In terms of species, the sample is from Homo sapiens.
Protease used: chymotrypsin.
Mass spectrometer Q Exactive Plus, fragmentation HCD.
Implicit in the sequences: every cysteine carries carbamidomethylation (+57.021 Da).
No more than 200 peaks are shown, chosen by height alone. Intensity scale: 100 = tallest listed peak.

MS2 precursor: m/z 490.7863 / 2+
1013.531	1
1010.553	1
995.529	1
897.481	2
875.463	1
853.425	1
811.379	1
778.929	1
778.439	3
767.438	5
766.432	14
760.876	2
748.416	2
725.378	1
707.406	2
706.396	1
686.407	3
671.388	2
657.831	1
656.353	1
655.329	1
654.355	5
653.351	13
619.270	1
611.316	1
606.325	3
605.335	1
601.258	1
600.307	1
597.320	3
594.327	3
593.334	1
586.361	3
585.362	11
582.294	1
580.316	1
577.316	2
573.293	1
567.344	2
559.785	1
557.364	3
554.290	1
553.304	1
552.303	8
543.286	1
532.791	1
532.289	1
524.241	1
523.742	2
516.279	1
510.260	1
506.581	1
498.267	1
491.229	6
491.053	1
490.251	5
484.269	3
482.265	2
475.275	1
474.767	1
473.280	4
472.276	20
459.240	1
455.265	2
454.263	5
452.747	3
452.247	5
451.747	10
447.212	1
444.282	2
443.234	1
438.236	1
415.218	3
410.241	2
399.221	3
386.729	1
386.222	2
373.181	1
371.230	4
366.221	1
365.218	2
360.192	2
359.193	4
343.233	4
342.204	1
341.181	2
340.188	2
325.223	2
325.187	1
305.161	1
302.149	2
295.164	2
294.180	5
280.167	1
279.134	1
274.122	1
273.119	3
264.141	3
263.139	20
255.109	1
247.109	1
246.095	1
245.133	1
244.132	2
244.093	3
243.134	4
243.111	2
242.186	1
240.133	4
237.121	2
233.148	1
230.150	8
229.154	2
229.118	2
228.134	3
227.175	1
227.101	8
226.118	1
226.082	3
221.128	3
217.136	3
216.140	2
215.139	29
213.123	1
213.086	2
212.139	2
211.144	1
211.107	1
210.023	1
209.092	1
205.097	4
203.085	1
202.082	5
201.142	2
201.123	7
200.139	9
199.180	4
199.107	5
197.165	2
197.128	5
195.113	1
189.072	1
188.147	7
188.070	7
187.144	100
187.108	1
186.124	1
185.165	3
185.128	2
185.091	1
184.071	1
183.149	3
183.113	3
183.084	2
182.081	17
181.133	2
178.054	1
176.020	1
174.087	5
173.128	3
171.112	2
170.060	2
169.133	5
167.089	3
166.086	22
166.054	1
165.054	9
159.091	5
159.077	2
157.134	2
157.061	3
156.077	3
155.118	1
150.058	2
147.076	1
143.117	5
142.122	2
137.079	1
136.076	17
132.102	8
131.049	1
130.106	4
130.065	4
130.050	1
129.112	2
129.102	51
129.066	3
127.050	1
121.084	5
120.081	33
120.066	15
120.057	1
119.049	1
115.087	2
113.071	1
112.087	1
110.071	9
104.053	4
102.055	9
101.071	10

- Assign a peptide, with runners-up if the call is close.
  1. TLITKELY, probability 99%

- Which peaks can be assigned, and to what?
  102.055: immonium E, 136.076: immonium Y, 137.079: immonium Y iso1, 182.081: y1, 183.084: y1 iso1, 187.144: a2, 188.147: a2 iso1, 197.128: b2-H2O, 215.139: b2, 216.140: b2 iso1, 295.164: y2, 325.223: internal-ITK-H2O, 341.181: internal-TKE-H2O, 343.233: internal-ITK, 359.193: internal-TKE, 371.230: internal-KEL, 472.276: internal-ITKE, 473.280: internal-ITKE iso1, 552.303: y4, 553.304: y4 iso1, 557.364: b5, 653.351: y5, 654.355: y5 iso1, 686.407: b6, 748.416: y6-H2O, 766.432: y6, 767.438: y6 iso1

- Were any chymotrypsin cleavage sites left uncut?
  Yes; the enzyme missed 2, after L2 and L7.

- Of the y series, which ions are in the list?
  y1, y2, y4, y5 and y6.